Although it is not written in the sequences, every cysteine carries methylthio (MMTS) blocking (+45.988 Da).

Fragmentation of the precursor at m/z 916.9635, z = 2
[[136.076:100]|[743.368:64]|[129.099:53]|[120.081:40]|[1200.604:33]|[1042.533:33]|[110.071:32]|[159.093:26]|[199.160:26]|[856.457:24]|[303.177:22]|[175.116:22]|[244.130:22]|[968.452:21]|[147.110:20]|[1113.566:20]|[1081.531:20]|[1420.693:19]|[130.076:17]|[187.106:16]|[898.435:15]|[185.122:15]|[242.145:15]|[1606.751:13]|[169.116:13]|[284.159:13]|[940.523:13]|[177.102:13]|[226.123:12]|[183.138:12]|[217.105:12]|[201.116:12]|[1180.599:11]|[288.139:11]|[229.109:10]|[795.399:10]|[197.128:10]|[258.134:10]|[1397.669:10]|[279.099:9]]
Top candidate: LLGEGYSAWLPIDDQR, probability 99%
Modified residues: none; Chemical formula: C83H125N21O26; Monoisotopic mass: 1831.9105 Da; Share of listed intensity explained: 43%; Backbone bonds with an ion: 9 of 15; Source protein: Matrix metalloproteinase-21-like (MMP21, A0AAD8GJ51); Location: 247-262
Annotation: 136.076 (imm. Y); 159.093 (imm. W); 175.116 (y1); 303.177 (y2); 743.368 (y6); 856.457 (y7); 1042.533 (y8); 1113.566 (y9); 1200.604 (y10); 1420.693 (y12); 1606.751 (y14)

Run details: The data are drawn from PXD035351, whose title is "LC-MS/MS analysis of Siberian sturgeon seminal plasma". The biological source of the sample is Acipenser baerii. Sample conditions: material: seminal plasma; treatment: LH-RH injection. The digesting enzyme was trypsin. The measurements were made on Orbitrap Exploris 480.